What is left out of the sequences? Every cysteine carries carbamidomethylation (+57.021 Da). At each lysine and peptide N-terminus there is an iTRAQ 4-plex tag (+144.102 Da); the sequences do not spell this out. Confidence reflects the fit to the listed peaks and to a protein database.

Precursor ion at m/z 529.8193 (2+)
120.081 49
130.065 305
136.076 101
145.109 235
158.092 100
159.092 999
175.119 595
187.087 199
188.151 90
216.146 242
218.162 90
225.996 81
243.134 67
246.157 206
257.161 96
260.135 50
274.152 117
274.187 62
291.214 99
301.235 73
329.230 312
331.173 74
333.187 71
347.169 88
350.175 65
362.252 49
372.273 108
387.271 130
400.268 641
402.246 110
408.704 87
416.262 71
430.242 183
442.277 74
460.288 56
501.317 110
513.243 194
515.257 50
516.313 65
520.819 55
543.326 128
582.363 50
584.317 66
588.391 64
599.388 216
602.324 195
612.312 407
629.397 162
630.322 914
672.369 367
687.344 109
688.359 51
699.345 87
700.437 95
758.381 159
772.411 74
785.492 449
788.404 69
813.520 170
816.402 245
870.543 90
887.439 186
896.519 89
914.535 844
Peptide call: EGVLEIVR
Estimated probability: 99%
PTMs: only the fixed ones
Share of listed intensity explained: 27%
Backbone bonds with an ion: 7 of 7
Source protein: Ankyrin repeat and EF-hand domain-containing protein 1 (Ankef1, Q9D2J7)
Residues: 195-202
Precursor neutral mass: 1057.624 Da
Interpreted peaks: y1 = 175.12, y2 = 274.19, y3 = 387.27, y4 = 516.31, y5 = 629.40, y7 = 785.49, b1 = 274.15, b2 = 331.17, b3 = 430.24, b4 = 543.33, b5 = 672.37, y1-NH3 = 158.09, y2-NH3 = 257.16, a1 = 246.16, a3 = 402.25, prec-H2O^2 = 520.82, tag ion = 145.11

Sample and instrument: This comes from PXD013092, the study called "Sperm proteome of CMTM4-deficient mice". Source species: Mus musculus. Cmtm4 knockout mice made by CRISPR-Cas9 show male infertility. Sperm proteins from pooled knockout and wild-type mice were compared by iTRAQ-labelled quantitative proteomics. Conditions of this sample: material: sperm; itraq mix: Cmtm4 knockout and wild type. Proteolytic enzyme: trypsin. Measured on Q Exactive.